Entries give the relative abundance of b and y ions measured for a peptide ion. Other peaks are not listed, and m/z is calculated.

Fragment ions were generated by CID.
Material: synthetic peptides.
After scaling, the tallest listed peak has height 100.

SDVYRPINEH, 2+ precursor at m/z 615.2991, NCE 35
203.066 2 [b2]
285.119 5 [y2]
302.135 7 [b3]
305.153 1 [y5^2+]
311.153 1 [b5^2+]
383.204 2 [y6^2+]
399.162 12 [y3]
464.735 11 [y7^2+]
465.198 11 [b4]
473.243 2 [b8^2+]
512.246 1 [y4]
514.270 100 [y8^2+]
537.764 5 [b9^2+]
571.783 5 [y9^2+]
609.299 10 [y5]
621.299 12 [b5]
718.352 1 [b6]
765.400 14 [y6]
831.436 23 [b7]
928.464 16 [y7]
945.479 20 [b8]
1027.532 3 [y8]
1074.521 76 [b9]
1142.559 1 [y9]

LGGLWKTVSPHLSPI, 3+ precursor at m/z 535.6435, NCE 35
171.113 1 [b2]
228.134 2 [b3]
229.155 6 [y2]
316.187 1 [y3]
328.200 1 [b6^2+]
332.195 1 [y6^2+]
341.218 1 [b4]
378.724 1 [b7^2+]
425.245 1 [y8^2+]
428.258 4 [b8^2+]
429.271 1 [y4]
520.300 70 [b10^2+]
527.298 100 [b5]
566.330 1 [y5]
632.856 6 [y11^2+]
645.372 2 [b12^2+]
655.393 1 [b6]
663.382 2 [y6]
688.888 40 [b13^2+]
689.398 40 [y12^2+]
717.909 10 [y13^2+]
737.414 13 [b14^2+]
746.420 10 [y14^2+]
750.414 6 [y7]
756.440 1 [b7]
849.483 1 [y8]
855.509 1 [b8]
942.541 1 [b9]
950.531 1 [y9]
1176.652 1 [b11]
1264.705 1 [y11]

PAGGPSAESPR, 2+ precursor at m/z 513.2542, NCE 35
169.097 15 [b2]
175.119 3 [y1]
226.119 10 [b3]
272.172 7 [y2]
280.145 1 [y5^2+]
283.140 17 [b4]
359.204 24 [y3]
372.188 10 [y7^2+]
380.193 2 [b5]
400.698 4 [y8^2+]
429.209 3 [y9^2+]
464.728 12 [y10^2+]
467.225 6 [b6]
488.246 18 [y4]
538.262 4 [b7]
559.283 13 [y5]
646.315 8 [y6]
667.305 14 [b8]
743.368 56 [y7]
754.337 5 [b9]
800.390 19 [y8]
851.389 2 [b10]
857.411 100 [y9]
928.448 26 [y10]